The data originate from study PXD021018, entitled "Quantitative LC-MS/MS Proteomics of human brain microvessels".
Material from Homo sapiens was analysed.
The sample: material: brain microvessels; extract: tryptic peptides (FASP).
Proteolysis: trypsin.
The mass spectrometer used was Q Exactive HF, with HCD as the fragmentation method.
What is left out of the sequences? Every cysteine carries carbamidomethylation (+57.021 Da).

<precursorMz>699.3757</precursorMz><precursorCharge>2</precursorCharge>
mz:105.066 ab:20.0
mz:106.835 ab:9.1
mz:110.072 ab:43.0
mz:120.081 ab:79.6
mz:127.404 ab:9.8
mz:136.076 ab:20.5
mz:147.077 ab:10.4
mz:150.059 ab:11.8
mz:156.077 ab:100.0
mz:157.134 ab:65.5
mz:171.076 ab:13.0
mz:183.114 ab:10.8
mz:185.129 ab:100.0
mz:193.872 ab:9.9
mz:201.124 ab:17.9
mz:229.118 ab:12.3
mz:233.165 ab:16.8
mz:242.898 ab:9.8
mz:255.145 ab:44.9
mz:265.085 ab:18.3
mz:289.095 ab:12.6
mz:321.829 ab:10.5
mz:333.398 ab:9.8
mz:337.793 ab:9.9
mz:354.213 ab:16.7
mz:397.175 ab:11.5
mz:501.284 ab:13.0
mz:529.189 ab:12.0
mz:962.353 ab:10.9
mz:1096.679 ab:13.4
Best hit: IALGNEEGLFVVH - 85%
Modified residues: none
Mass error: +1.3 ppm
Cleavage: one end was not made by the enzyme
Residues whose order the peaks leave open: I1-A2, L3-L9
What each peak is:
110.072	Imm-H
120.081	Imm-F
156.077	y1
157.134	a2
185.129	b2
255.145	y2
354.213	y3
501.284	y4